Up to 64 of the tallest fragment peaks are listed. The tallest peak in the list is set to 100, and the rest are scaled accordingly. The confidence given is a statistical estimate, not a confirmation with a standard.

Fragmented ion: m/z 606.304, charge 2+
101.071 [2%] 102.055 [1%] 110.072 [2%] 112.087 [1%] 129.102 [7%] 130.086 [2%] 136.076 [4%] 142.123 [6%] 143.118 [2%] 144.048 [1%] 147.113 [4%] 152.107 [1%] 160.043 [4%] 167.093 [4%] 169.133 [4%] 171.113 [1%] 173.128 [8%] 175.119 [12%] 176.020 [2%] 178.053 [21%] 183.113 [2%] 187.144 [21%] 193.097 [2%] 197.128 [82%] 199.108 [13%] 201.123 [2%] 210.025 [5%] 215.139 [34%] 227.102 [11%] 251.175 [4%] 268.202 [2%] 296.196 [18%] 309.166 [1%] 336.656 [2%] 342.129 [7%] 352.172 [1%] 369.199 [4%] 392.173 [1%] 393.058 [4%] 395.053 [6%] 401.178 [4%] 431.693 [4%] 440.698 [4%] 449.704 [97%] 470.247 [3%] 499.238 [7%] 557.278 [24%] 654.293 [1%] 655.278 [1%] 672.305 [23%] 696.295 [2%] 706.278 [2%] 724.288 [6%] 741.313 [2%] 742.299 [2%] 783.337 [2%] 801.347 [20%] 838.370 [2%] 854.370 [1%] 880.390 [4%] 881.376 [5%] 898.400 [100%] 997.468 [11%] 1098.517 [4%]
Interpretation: ITVPEDSTH(+57.02)R
How sure: 90%
Modified residues: carbamidomethylation on H9
Intensity explained: 84%
Bond coverage: 9 of 9
Observed mass: 1210.593 Da
Stretches of unproven order: none
Peak labels:
m/z 898.400: y7
m/z 449.704: y7 2+
m/z 197.128: b2-H2O
m/z 215.139: b2
m/z 557.278: y4
m/z 672.305: y5
m/z 187.144: a2
m/z 801.347: y6
m/z 296.196: b3-H2O
m/z 199.108: int PE-CO
m/z 175.119: y1
m/z 227.102: int PE
m/z 997.468: y8
m/z 173.128: int TV-CO
m/z 499.238: y8 2+
m/z 342.129: int PED
m/z 724.288: int PEDSTH(+57.02)
m/z 881.376: y7-NH3
m/z 369.199: y2
m/z 1098.517: y9
m/z 440.698: y7-H2O 2+
m/z 880.390: y7-H2O
m/z 401.178: y6 2+
m/z 470.247: y3
m/z 201.123: int TV
m/z 110.072: imm. H
m/z 183.113: int TV-H2O
m/z 336.656: y5 2+
m/z 783.337: y6-H2O
m/z 655.278: y5-NH3
m/z 112.087: imm. R-NH3
m/z 654.293: y5-H2O
m/z 352.172: y2-NH3
m/z 392.173: y6-H2O 2+
m/z 102.055: imm. E

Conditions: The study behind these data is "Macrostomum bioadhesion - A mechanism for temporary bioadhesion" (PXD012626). In terms of species, the sample is from Macrostomum lignano. The sample: strain: DV1; material: adhesive footprints. Digestion of the proteins employed trypsin. MS instrument: Q Exactive | fragmentation: HCD.